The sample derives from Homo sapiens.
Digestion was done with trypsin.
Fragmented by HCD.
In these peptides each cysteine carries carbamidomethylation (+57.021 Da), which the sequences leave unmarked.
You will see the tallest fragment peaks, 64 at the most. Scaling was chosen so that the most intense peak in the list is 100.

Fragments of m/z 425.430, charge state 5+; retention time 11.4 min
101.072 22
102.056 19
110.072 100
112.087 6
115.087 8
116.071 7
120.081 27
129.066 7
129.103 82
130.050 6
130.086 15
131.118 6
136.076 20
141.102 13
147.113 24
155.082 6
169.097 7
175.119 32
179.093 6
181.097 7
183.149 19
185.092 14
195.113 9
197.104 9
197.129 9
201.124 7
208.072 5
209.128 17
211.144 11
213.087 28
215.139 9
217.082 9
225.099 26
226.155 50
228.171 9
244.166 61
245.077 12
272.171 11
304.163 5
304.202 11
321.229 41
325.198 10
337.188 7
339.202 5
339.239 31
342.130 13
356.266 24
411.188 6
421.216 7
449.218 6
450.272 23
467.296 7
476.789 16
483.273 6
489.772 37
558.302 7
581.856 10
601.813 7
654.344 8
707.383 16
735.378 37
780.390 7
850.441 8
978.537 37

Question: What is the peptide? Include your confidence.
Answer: KPLQPDELSHPARPPSEPK (confident)

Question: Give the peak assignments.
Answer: y1 = 147.113, y2 = 244.166, y6 = 654.344, y9 = 978.537, y9(2+) = 489.772, y10(2+) = 558.302, y11(2+) = 601.813, y14(2+) = 780.390, b2 = 226.155, b3 = 339.239, b4 = 467.296, y1-H2O = 129.103, y1-NH3 = 130.086, b2-NH3 = 209.128, b3-H2O = 321.229, b4-NH3 = 450.272, internal-PA-CO = 141.102, internal-PA = 169.097, internal-PL-CO = 183.149, internal-PS = 185.092, internal-PP = 195.113, internal-SH-CO = 197.104, internal-LS = 201.124, internal-PL = 211.144, internal-PD = 213.087, internal-SE = 217.082, internal-SH = 225.099, internal-DE = 245.077, internal-PAR = 325.198, internal-PLQ = 339.202, internal-PDE = 342.130, internal-PPSE = 411.188, Q immonium = 101.072, E immonium = 102.056, H immonium = 110.072, R-NH3 immonium = 112.087

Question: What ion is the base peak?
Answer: The ion at m/z 110.072 is H immonium, corresponding to the immonium ion of histidine.

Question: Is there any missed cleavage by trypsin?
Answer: The peptide contains none.